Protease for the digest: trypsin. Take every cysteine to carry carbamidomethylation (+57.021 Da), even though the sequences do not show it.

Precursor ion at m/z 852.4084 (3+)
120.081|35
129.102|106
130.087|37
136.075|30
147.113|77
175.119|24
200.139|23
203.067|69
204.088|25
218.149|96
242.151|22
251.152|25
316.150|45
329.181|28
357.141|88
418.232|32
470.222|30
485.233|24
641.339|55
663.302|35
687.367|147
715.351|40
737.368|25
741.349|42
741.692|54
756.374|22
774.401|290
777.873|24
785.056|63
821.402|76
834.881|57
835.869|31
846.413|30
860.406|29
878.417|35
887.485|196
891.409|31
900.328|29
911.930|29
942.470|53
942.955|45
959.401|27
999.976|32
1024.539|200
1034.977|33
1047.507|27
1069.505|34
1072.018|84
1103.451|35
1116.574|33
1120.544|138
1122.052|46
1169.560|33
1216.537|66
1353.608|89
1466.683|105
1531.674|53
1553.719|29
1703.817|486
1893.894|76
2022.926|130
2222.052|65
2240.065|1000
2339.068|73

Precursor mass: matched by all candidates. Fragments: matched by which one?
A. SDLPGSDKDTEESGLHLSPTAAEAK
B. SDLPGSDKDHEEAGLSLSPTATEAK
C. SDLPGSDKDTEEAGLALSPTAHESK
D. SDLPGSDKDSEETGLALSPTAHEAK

A.

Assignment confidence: 99%
Ions assigned:
129.102 y1-H2O
130.087 y1-NH3
147.113 y1
200.139 y2-H2O
203.067 b2
218.149 y2
251.152 internal LH
316.150 b3
329.181 y3-H2O
357.141 internal PGSD
418.232 y4
470.222 b5
485.233 internal PGSDK
641.339 y13++
687.367 y7
756.374 y8-H2O
774.401 y8
785.056 y23+++
834.881 b16++
846.413 prec-H2O+++
878.417 y17++
887.485 y9
891.409 b17++
942.470 y18++
999.976 y19++
1024.539 y10
1034.977 y20-NH3++
1069.505 b21++
1072.018 y21++
1120.544 y22++
1169.560 b23++
1531.674 b15
2222.052 y22-H2O
2240.065 y22